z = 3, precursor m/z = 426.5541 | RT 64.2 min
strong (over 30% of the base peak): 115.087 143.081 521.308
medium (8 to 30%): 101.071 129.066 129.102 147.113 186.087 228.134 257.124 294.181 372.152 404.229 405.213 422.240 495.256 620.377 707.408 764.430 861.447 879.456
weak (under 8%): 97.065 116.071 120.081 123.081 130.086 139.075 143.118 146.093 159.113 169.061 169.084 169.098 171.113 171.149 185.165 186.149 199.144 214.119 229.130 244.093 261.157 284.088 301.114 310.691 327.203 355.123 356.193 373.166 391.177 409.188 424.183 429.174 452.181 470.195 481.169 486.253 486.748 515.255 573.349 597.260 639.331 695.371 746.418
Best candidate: (carb)-VAGQDGSVVQFK - 0.99
Elemental formula: C55H88N16O19
Calculated monoisotopic mass: 1276.6412 Da
Error: -0.5 ppm
Matched intensity: 82%
Observed mass: 1276.640 Da
What each peak is:
- immonium Q, 101.07
- a1, 115.09
- immonium F, 120.08
- int. AG, 129.07
- y1-H2O, 129.10
- y1-NH3, 130.09
- b1, 143.08
- y1, 147.11
- int. VV-CO, 171.15
- int. GQ, 186.09
- int. VV, 199.14
- b2, 214.12
- int. VQ, 228.13
- int. QD, 244.09
- int. AGQ, 257.12
- y4++, 261.16
- y2, 294.18
- int. GQD, 301.11
- y5++, 310.69
- int. VVQ, 327.20
- int. AGQD, 372.15
- y3-H2O, 404.23
- y3-NH3, 405.21
- y3, 422.24
- y9-H2O++, 495.26
- y4, 521.31
- y5, 620.38
- precursor++, 639.33
- y6, 707.41
- y7-H2O, 746.42
- y7, 764.43
- y8-H2O, 861.45
- y8, 879.46

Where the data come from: The sample derives from Homo sapiens. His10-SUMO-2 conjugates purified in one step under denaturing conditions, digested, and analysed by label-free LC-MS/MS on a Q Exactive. Recorded for this sample: strain: U2OS; treatment: hydroxyurea; time: 24 h; extract: His10-SUMO-2 conjugate purification (denaturing). The proteins were cleaved with trypsin. Fragmentation technique: HCD.